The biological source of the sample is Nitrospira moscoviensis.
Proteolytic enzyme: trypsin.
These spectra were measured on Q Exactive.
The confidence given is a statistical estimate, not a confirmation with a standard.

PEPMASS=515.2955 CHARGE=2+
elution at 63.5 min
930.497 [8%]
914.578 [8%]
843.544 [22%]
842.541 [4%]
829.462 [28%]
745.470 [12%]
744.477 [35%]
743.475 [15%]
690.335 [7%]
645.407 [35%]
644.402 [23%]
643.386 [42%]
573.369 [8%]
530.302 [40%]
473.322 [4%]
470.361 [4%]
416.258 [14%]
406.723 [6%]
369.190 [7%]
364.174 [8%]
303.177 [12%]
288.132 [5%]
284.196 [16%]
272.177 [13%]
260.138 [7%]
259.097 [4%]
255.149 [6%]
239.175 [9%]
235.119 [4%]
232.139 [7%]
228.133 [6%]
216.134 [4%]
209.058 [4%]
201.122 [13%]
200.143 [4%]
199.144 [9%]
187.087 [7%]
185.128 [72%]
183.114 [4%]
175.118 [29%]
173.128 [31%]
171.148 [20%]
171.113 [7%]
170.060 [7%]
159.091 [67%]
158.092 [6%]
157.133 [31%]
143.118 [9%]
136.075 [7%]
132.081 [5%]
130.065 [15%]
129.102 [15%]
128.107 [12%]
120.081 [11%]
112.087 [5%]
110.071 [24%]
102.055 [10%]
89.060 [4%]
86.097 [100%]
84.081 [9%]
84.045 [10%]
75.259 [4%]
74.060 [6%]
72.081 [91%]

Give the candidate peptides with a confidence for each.
* VTWLNLAGR, probability 99%

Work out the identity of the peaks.
y1	175.118
y2	232.139
y3	303.177
y4	416.258
y5	530.302
y6	643.386
y7	829.462
b2	201.122
y1-NH3	158.092
y7-NH3++	406.723
b2-H2O	183.114
b3-H2O	369.190
a2	173.128
int LN	228.133
int TW-CO	260.138
int TW	288.132
imm V	72.081
imm T	74.060
imm L/I	86.097
imm R-NH3	112.087
imm W	159.091
Looks chimeric with: IAVVATLLAR/2 at m/z 513.84, with b2 185.128, b3 284.196, y5 573.369, y6 644.402, y7 743.475, y8 842.541